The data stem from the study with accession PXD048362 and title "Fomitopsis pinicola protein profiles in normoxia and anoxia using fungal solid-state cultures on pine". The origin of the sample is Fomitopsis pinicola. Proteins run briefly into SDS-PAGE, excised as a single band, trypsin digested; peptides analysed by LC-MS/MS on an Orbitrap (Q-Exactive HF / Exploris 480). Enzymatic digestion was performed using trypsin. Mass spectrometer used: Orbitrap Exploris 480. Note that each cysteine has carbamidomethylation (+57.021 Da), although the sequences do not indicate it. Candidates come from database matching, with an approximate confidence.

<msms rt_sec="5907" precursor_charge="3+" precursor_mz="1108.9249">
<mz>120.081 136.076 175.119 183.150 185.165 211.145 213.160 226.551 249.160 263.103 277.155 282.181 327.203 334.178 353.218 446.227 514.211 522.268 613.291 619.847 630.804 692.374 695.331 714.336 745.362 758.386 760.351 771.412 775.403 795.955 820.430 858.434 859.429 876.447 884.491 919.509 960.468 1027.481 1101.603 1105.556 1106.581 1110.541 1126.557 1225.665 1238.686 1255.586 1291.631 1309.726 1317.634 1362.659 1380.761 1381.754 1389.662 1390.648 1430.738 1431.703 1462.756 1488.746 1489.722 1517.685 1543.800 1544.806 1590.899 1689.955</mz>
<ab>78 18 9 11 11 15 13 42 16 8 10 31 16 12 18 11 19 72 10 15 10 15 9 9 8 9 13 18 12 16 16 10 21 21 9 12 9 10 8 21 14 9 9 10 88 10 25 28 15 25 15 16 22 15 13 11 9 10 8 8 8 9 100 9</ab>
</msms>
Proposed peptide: YIGIDNVTPSEAEVFVPLAAPSGLISATISRH (prob. 90%)
Modified residues: none; Molecular formula: C150H238N38O47; Error: +3.8 ppm; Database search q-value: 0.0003; Residues the ladder does not order: Y1-I2, I4-V7, P9-E13, V14-F15, P17-L18, P21-L24, S26-H32
Fragment ions:
y16: 1590.899
y12: 1238.686
F immonium: 120.081
internal PLA: 282.181
y13: 1309.726
b13: 1389.662
b8-NH3: 859.429
b8: 876.447
y7: 771.412
Y immonium: 136.076
internal PLAA: 353.218
y16(2+): 795.955
a2: 249.160
y14 iso1: 1381.754
y12(2+): 619.847
y14: 1380.761
internal PL: 211.145
y28-H2O(2+): 1430.738
b7: 775.403
b3: 334.178
internal PL-CO: 183.150
b2: 277.155
b8-H2O: 858.434
y17: 1689.955
y8: 884.491